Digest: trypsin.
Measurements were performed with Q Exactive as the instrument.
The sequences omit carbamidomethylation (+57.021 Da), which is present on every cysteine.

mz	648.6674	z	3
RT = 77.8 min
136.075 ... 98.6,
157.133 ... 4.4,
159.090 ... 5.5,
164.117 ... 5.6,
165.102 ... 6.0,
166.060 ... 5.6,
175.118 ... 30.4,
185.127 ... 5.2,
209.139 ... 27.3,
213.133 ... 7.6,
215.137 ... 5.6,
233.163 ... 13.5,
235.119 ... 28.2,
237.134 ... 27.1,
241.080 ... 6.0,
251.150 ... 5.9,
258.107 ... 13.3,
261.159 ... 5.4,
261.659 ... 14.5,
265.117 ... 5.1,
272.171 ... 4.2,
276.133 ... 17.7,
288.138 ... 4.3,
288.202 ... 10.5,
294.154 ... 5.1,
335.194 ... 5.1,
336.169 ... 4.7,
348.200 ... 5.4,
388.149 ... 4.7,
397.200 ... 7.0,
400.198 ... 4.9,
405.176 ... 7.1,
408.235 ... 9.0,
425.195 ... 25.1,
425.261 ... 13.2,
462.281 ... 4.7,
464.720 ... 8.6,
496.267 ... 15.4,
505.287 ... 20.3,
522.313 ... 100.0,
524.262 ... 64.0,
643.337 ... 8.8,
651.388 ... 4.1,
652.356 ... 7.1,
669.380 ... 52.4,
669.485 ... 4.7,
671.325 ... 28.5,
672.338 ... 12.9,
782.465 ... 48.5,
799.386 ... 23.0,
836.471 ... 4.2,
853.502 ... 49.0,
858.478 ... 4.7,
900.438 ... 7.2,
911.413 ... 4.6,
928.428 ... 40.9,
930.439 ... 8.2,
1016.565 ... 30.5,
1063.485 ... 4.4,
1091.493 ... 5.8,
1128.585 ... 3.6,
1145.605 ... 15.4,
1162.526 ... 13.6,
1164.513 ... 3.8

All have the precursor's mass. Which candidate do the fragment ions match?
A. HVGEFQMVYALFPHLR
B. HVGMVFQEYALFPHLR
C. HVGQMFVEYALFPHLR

B, which is HVGMVFQEYALFPHLR.

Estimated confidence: almost certain
Peaks accounted for:
mz,ion
136.075,imm Y
157.133,int. AL-CO
175.118,y1
185.127,int. AL
209.139,a2
213.133,y3++
233.163,int. LF-CO
235.119,int. PH
237.134,b2
251.150,int. HL
258.107,int. QE
261.159,int. LF
261.659,y4++
276.133,int. FQ
288.138,int. VGM
288.202,y2
294.154,b3
335.194,y5++
336.169,b6++
348.200,int. PHL
397.200,a4
400.198,b7++
405.176,int. FQE
408.235,y3-NH3
425.195,b4
425.261,y3
464.720,b8++
496.267,a5
505.287,y4-NH3
522.313,y4
524.262,b5
643.337,a6
652.356,y5-NH3
669.380,y5
671.325,b6
782.465,y6
799.386,b7
836.471,y7-NH3
853.502,y7
900.438,a8
911.413,b8-NH3
928.428,b8
1016.565,y8
1091.493,b9
1128.585,y9-NH3
1145.605,y9
1162.526,b10